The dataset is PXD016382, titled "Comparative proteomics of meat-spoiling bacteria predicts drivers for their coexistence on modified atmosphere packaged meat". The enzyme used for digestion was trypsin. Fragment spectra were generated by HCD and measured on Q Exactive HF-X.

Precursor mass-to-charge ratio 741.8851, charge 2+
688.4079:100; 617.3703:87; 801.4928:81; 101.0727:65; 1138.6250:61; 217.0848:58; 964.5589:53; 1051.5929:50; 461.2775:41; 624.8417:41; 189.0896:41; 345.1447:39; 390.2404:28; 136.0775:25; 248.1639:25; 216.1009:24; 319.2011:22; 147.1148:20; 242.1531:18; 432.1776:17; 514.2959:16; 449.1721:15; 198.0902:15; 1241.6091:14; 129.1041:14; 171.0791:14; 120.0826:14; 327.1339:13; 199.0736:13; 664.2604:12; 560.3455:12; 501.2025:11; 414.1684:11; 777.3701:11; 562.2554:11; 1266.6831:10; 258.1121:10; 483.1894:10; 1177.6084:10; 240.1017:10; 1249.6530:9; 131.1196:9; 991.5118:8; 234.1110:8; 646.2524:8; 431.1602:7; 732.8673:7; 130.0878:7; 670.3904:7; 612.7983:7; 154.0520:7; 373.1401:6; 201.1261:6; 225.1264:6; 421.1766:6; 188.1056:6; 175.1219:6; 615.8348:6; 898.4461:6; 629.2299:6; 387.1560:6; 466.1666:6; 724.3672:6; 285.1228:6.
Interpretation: SEQSSYLAGVAAATK
Conf.: 99%
Calculated monoisotopic mass: 1481.7362 Da | Error: +13.1 ppm | Explained intensity: 81% | Observed mass: 1481.756 Da | Order taken from the database: S1-E2
Assigned peaks: 101.0727: imm. Q; 129.1041: y1-18; 130.0878: y1-17; 136.0775: imm. Y; 147.1148: y1; 188.1056: int. QS-28; 189.0896: a2; 198.0902: int. QS-18; 199.0736: b2-18; 216.1009: int. QS; 217.0848: b2; 240.1017: int. EQ-18; 242.1531: int. LAG; 248.1639: y2; 258.1121: int. EQ; 319.2011: y3; 327.1339: b3-18; 345.1447: b3; 390.2404: y4; 414.1684: b4-18; 432.1776: b4; 461.2775: y5; 501.2025: b5-18; 560.3455: y6; 617.3703: y7; 624.8417: y13-18^2; 664.2604: b6-18; 670.3904: y8-18; 688.4079: y8; 801.4928: y9; 964.5589: y10; 1051.5929: y11; 1138.6250: y12; 1249.6530: y13-17; 1266.6831: y13